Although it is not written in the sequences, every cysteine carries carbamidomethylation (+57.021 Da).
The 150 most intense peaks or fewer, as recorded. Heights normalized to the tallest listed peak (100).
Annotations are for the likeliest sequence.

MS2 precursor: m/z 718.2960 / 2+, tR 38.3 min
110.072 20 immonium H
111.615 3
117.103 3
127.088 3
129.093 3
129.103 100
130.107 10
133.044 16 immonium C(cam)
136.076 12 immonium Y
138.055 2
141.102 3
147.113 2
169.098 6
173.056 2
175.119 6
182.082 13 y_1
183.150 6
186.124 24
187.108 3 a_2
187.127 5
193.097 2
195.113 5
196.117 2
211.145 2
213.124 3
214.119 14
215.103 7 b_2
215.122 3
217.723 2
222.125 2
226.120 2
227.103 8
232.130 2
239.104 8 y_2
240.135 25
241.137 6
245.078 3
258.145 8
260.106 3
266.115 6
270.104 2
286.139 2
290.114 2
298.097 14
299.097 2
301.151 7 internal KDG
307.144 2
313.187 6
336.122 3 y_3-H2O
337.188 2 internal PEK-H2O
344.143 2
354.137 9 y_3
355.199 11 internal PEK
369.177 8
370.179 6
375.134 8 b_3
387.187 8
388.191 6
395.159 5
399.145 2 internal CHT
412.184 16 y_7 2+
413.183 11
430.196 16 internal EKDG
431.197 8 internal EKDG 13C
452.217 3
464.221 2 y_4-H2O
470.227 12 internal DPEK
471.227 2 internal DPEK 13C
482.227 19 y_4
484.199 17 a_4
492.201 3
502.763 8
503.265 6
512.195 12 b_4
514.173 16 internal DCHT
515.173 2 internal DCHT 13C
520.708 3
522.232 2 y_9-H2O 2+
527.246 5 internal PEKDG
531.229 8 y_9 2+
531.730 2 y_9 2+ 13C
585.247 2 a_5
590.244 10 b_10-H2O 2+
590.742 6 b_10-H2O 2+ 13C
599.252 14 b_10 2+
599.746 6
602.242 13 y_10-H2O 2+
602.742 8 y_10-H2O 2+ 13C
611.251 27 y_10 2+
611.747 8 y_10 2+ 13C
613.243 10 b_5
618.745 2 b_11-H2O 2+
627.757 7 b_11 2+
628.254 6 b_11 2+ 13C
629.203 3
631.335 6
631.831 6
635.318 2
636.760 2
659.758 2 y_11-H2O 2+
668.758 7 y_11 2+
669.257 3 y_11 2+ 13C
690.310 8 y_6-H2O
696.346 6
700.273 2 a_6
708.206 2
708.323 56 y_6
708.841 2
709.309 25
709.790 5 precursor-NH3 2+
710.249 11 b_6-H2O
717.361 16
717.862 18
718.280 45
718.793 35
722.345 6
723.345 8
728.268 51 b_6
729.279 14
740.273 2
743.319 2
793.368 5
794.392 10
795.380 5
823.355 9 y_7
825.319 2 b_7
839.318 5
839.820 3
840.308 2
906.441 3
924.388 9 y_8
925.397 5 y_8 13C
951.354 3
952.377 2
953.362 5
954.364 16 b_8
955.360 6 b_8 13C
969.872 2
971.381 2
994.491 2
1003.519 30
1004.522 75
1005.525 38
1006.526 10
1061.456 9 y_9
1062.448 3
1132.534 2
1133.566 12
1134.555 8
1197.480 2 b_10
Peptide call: VDCHTDPEKDGY
Confidence: 0.99
Next best: none close
Modified residues: only the fixed ones; Formula: C59H86N16O24S; Monoisotopic mass: 1434.5722 Da; Precursor mass error: +3.7 ppm; Matched intensity: 41%; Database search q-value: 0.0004; From protein: Uncharacterized protein (NEMVEDRAFT_v1g243872, A7SA07); Position in protein: 16-27

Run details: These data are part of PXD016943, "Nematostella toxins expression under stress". The sample was prepared from Nematostella vectensis. Recorded for this sample: material: whole polyps (3 females pooled); strain: North Carolina population; treatment: control (20 °C, normal conditions). Digestion enzyme: trypsin. Recorded with HCD fragmentation (instrument: Q Exactive).